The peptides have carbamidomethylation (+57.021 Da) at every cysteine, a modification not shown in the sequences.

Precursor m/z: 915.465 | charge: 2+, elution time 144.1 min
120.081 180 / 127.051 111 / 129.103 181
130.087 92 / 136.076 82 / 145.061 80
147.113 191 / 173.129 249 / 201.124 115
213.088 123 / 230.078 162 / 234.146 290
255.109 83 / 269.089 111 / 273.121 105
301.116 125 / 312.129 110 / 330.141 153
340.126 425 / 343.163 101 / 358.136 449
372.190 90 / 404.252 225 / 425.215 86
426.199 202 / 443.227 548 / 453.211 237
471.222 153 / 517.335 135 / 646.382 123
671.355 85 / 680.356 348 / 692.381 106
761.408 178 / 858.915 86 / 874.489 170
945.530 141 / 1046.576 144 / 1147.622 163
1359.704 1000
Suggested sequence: IGN[Deamidated]GGAPDTTALDELGLSK, probability 99%
Intensity explained: 69% | Backbone bonds with an ion: 13 of 18 | From protein: Carbamoyl-phosphate synthase [ammonia], mitochondrial (CPS1, P31327) | Position in protein: 101-119 | Neutral mass: 1828.915 Da | Order not shown by the fragments: G2-G4, G5-A6, P7-D8, G16-L17
What each peak is: y1 +K = 147.113; y2 +S = 234.146; y4 +GL = 404.252; y5 +L = 517.335; y6 +E = 646.382; y7 +D = 761.408; y8 +L = 874.489; y9 +A = 945.530; y10 +T = 1046.576; y11 +T = 1147.622; y13 +PD = 1359.704; y13^2 = 680.356; y18^2 = 858.915; b4 = 343.163; b6 +GA = 471.222; y1-18 = 129.103; y1-17 = 130.087; y13-18^2 = 671.355; b6-18 = 453.211; a6 = 443.227; internal-LS-28 = 173.129; internal-LS = 201.124; internal-PD = 213.088; internal-GN[Deamidated]G = 230.078; internal-N[Deamidated]GGA = 301.116

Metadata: Organism of origin: Homo sapiens. Experimental condition: method: Q Exactive, LC-MS/MS. Note that fragmentation was by HCD.